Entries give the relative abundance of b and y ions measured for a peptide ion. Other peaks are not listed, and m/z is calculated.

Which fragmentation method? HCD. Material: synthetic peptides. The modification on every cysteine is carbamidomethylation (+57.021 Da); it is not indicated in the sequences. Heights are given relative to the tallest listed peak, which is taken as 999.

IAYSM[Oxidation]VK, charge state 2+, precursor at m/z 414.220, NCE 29
643.312 / 999 [y5],
714.349 / 974 [y6],
185.128 / 380 [b2],
480.249 / 341 [y4],
147.113 / 126 [y1],
246.181 / 105 [y2],
393.217 / 101 [y3],
322.160 / 20 [y5(2+)]

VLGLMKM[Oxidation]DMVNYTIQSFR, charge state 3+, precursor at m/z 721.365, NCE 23
975.468 / 999 [y16(2+)],
751.410 / 630 [y6],
537.278 / 433 [y4],
650.362 / 387 [y5],
213.160 / 381 [b2],
1028.516 / 377 [y8],
914.473 / 345 [y7],
890.415 / 339 [y14(2+)],
706.343 / 261 [b12(2+)],
624.811 / 209 [b11(2+)],
1035.504 / 165 [b9],
409.219 / 129 [y3],
1134.572 / 113 [b10],
518.255 / 111 [b9(2+)],
1032.010 / 109 [y17(2+)],
457.740 / 98 [y7(2+)],
270.181 / 97 [b3],
824.895 / 95 [y13(2+)],
175.119 / 93 [y1],
1248.615 / 81 [b11],
756.867 / 77 [b13(2+)],
946.957 / 72 [y15(2+)],
383.265 / 69 [b4],
567.790 / 69 [b10(2+)],
904.463 / 61 [b8],
322.187 / 57 [y2],
325.685 / 52 [y5(2+)],
514.762 / 51 [y8(2+)],
514.306 / 41 [b5],
1127.584 / 40 [y9],
877.438 / 37 [b15(2+)],
452.735 / 30 [b8(2+)],
789.436 / 26 [b7]

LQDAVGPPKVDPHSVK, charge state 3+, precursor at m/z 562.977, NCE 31
567.325 / 999 [y5],
723.391 / 882 [y14(2+)],
580.825 / 471 [y11(2+)],
242.150 / 299 [b2],
552.314 / 277 [y10(2+)],
787.420 / 206 [y15(2+)],
609.330 / 192 [b12(2+)],
630.359 / 170 [y12(2+)],
147.113 / 159 [y1],
665.878 / 153 [y13(2+)],
1006.568 / 152 [y9],
333.213 / 149 [y3],
357.177 / 130 [b3],
1160.642 / 123 [y11],
1103.621 / 94 [y10],
778.409 / 85 [b8],
781.420 / 72 [y7],
284.166 / 64 [y5(2+)],
246.181 / 60 [y2],
503.788 / 59 [y9(2+)],
909.515 / 51 [y8],
428.214 / 45 [b4],
682.352 / 45 [y6],
770.910 / 39 [b15(2+)],
470.272 / 35 [y4],
527.282 / 33 [b5],
584.304 / 28 [b6]

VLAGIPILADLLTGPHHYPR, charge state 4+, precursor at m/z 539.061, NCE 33
539.283 / 999 [y9(2+)],
745.399 / 867 [y13(2+)],
688.857 / 863 [y12(2+)],
653.339 / 646 [y11(2+)],
482.741 / 525 [y8(2+)],
595.825 / 504 [y10(2+)],
454.302 / 410 [b5],
850.468 / 380 [y15(2+)],
551.355 / 342 [b6],
964.475 / 303 [y8],
341.218 / 297 [b4],
432.217 / 286 [y7(2+)],
664.439 / 270 [b7],
213.160 / 260 [b2],
863.427 / 244 [y7],
435.235 / 221 [y3],
567.314 / 204 [y15(3+)],
272.172 / 189 [y2],
806.406 / 130 [y6]

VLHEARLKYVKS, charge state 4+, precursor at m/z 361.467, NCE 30
410.903 / 999 [y10(3+)],
547.322 / 359 [y9(2+)],
448.598 / 325 [y11(3+)],
234.145 / 255 [y2],
106.050 / 217 [y1],
615.851 / 185 [y10(2+)],
555.825 / 140 [b9(2+)],
482.801 / 104 [y8(2+)],
333.213 / 78 [y3],
213.160 / 71 [b2],
350.219 / 59 [b3],
496.277 / 44 [y4],
474.293 / 38 [b8(2+)],
322.203 / 26 [y8(3+)],
248.642 / 18 [y4(2+)],
353.703 / 17 [b6(2+)],
370.885 / 16 [b9(3+)],
479.261 / 15 [b4],
365.217 / 13 [y9(3+)],
410.245 / 11 [b7(2+)],
1110.642 / 10 [b9],
316.531 / 9 [b8(3+)]

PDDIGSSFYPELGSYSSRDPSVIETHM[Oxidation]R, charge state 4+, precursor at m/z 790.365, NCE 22
726.348 / 999 [y19(3+)],
919.429 / 572 [y16(2+)],
441.198 / 459 [b4],
780.702 / 430 [y20(3+)],
1089.018 / 392 [y19(2+)],
906.754 / 371 [y24(3+)],
328.114 / 367 [b3],
819.352 / 298 [b8],
982.415 / 272 [b9],
543.274 / 262 [y9(2+)],
689.304 / 192 [y5],
585.251 / 173 [b6],
765.870 / 162 [y13(2+)],
890.918 / 158 [y15(2+)],
213.087 / 154 [b2],
847.402 / 154 [y14(2+)],
802.388 / 140 [y6],
650.983 / 134 [y17(3+)],
498.219 / 131 [b5],
858.736 / 131 [y22(3+)],
944.448 / 129 [y25(3+)],
1037.455 / 112 [b19(2+)],
560.261 / 107 [y4],
975.971 / 105 [y17(2+)],
672.284 / 95 [b7],
401.697 / 94 [y6(2+)],
1208.511 / 86 [b11],
459.213 / 86 [y3],
722.354 / 84 [y12(2+)],
1170.550 / 82 [y20(2+)],
887.747 / 78 [y23(3+)],
594.281 / 73 [y15(3+)],
829.725 / 66 [y21(3+)],
1179.032 / 65 [b22(2+)],
982.791 / 64 [y26(3+)],
613.288 / 43 [y16(3+)],
451.232 / 42 [y7(2+)],
280.634 / 40 [y4(2+)],
175.119 / 37 [y1],
230.110 / 29 [y3(2+)]

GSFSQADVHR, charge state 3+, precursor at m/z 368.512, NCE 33
597.310 / 999 [y5],
411.246 / 678 [y3],
175.119 / 652 [y1],
526.273 / 527 [y4],
312.178 / 488 [y2],
812.401 / 198 [y7],
206.127 / 196 [y3(2+)],
725.369 / 191 [y6],
145.061 / 190 [b2],
156.593 / 110 [y2(2+)],
406.704 / 95 [y7(2+)],
299.159 / 69 [y5(2+)],
263.640 / 63 [y4(2+)],
363.188 / 34 [y6(2+)],
480.238 / 18 [y8(2+)]